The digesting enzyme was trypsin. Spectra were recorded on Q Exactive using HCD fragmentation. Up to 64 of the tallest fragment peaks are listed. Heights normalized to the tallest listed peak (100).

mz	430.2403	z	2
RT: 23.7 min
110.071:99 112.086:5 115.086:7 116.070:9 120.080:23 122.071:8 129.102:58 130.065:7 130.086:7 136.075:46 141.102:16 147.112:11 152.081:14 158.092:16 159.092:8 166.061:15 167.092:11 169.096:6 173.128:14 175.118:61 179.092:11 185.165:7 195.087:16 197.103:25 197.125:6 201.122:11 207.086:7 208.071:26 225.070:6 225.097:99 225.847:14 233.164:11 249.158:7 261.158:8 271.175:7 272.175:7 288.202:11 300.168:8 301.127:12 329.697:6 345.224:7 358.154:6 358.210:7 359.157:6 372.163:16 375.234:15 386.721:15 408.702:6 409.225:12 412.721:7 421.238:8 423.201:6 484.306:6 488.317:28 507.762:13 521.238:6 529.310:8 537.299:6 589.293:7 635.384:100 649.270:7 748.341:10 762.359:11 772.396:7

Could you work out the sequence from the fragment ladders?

The precursor sits at m/z 430.2403 with charge 2+, so the neutral mass is 858.466 Da.

Start at 19.018 (water plus a proton) and follow the y series from the C-terminus:
y1 175.118: +156.100 = R
y2 288.202: +113.084 = L/I
y3 375.234: +87.032 = S
y4 488.317: +113.083 = L/I
y5 635.384: +147.067 = F
End of the y ladder to MH+: 224.09 = a gap that fits H + S (order open)

Starting from a proton (1.007), the b series reads from the N-terminus:
b2 225.097: +224.090 = a gap that fits H + S (order open)
b3 372.163: +147.066 = F

These steps get as far as [224.090]FLSLR, leaving the gaps open. Mass does not tell L from I, so L stands for either.

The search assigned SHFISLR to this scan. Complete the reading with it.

The gap of 224.090 is SH, calculated 224.091.
Calculated mass 858.471 Da; observed 858.466 Da.

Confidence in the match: 99%
Assignments: 635.384 is y5, 110.071 is H immonium, 225.097 is b2, 175.118 is y1, 488.317 is y4, 197.103 is a2, 120.080 is F immonium, 158.092 is y1-NH3, 372.163 is b3, 386.721 is y6++, 375.234 is y3, 173.128 is internal-IS-CO, 288.202 is y2, 233.164 is internal-FI-CO, 201.122 is internal-IS, 261.158 is internal-FI, 421.238 is prec-H2O++, 358.210 is y3-NH3, 271.175 is y2-NH3, 207.086 is b2-H2O, 112.086 is R-NH3 immonium